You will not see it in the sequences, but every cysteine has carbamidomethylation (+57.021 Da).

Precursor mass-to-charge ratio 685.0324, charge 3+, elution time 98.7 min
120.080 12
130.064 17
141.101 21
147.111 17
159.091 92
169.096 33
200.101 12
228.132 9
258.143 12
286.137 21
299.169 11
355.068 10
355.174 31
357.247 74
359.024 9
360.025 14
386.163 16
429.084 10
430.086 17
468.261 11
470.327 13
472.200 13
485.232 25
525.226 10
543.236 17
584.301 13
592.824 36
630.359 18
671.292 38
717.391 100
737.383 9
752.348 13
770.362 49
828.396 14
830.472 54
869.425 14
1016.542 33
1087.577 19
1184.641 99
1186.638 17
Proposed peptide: DGIDAAQVVPAWLSCLPLK (prob. 99%)
Modifications: only the fixed ones; Elemental formula: C93H149N23O27S; Matched intensity: 84%; Bonds covered: 14 of 18; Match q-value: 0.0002; Protein match: TOG domain-containing protein (AXG93_1440s1130, A0A176W1X6); Protein's organism: Marchantia polymorpha; Neutral mass: 2052.075 Da; Stretches of unproven order: D1-I3, D4-A5, P17-L18
Annotated peaks:
internal-PA-CO: 141.101
y1: 147.111
immonium W: 159.091
internal-PA: 169.096
internal-AQ: 200.101
internal-QV: 228.132
a3: 258.143
b3: 286.137
internal-AQV: 299.169
internal-PAW: 355.174
y3: 357.247
internal-DAAQ: 386.163
y4: 470.327
b5: 472.200
b6-H2O: 525.226
b6: 543.236
y10-NH3^2: 584.301
y10^2: 592.824
y5: 630.359
b7: 671.292
y6: 717.391
b8-H2O: 752.348
b8: 770.362
y7: 830.472
b9: 869.425
y8: 1016.542
y9: 1087.577
y10: 1184.641

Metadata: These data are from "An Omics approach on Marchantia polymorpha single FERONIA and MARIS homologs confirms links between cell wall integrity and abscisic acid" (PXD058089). Derived from Marchantia polymorpha. The sample: run type: fraction series; material: thallus with rhizoids; pooled conditions: Tak-1, Tak-2, Mpfer-1, Mpmri-1; extract: strong cation exchange fractionation; fraction: SCX fraction 5. Protease: trypsin. Recorded with HCD fragmentation (instrument: Q Exactive Plus).